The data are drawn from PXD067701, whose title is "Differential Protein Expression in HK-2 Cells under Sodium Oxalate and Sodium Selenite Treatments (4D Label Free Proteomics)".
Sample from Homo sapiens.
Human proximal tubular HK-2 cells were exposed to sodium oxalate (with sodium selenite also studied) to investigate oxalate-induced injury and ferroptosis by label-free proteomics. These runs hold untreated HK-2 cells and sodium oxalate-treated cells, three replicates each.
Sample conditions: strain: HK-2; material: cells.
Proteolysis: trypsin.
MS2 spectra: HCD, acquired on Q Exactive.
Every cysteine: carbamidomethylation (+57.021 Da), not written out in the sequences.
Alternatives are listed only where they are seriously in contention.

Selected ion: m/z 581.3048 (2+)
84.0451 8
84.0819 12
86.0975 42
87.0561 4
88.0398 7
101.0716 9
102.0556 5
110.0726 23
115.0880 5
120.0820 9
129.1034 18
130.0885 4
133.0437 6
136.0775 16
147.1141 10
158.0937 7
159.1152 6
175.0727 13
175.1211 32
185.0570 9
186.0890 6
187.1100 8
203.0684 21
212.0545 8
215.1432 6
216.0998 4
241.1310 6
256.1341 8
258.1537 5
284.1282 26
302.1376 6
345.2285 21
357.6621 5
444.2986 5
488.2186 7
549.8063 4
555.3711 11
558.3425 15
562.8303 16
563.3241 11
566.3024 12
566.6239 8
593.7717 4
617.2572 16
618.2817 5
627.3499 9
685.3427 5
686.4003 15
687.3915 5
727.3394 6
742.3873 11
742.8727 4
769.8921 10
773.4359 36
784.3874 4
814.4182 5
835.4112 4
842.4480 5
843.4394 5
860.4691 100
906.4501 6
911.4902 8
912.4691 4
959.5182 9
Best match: DSVSSQNVGLR
Probability: 99%
Chemical formula: C46H80N16O19
Error: +14.2 ppm
Intensity explained: 54%
Bond coverage: 8 of 10
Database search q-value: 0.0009
From protein: Importin-5 (IPO5, O00410)
Protein's organism: Homo sapiens
Measured neutral mass: 1160.595 Da
Order taken from the database: D1-S2, G9-L10
Ion assignments:
ion	m/z
y1+	175.1211
y3+	345.2285
y4+	444.2986
y5+	558.3425
y6+	686.4003
y7+	773.4359
y8+	860.4691
b2+	203.0684
b3+	302.1376
y1-NH3+	158.0937
y8-NH3+	843.4394
b2-H2O+	185.0570
b3-H2O+	284.1282
a1+	88.0398
a2+	175.0727
int SV-CO	159.1152
int SV	187.1100
int SQ	216.0998
Q-NH3 immonium	84.0451
L/I immonium	86.0975
N immonium	87.0561
Q immonium	101.0716